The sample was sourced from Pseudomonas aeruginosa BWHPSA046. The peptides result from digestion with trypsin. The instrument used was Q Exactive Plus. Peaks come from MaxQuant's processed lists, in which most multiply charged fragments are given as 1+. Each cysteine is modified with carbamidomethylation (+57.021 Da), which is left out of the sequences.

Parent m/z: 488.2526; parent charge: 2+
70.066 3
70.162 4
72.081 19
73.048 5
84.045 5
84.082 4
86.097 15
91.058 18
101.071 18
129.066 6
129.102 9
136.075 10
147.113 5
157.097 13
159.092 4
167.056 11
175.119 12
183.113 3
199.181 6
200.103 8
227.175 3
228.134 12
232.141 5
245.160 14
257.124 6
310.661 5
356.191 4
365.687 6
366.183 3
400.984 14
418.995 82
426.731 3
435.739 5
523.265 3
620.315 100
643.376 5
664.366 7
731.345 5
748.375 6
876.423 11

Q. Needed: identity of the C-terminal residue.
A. R, arginine.

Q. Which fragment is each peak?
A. imm(P) 70.066, imm(V) 72.081, imm(Q-NH3) 84.045, imm(Q) 101.071, int GA 129.066, a2 129.102, imm(Y) 136.075, b2 157.097, y1 175.119, int AQ 200.103, b3 228.134, y2 232.141, int GAQ 257.124, y5++ 310.661, b4 356.191, y6-NH3++ 366.183, y4 523.265, y5 620.315, y6-NH3 731.345, y6 748.375, y8 876.423

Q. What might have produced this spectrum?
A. VGAQPYQGR (firm, 99%)

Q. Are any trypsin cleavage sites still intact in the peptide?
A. Missed cleavages: none.

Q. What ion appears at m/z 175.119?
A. m/z 175.119 is due to y1, that is, the last residue (R), charge 1+.

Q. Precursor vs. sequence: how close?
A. Calculated m/z 488.2540 implies an error of -2.8 ppm.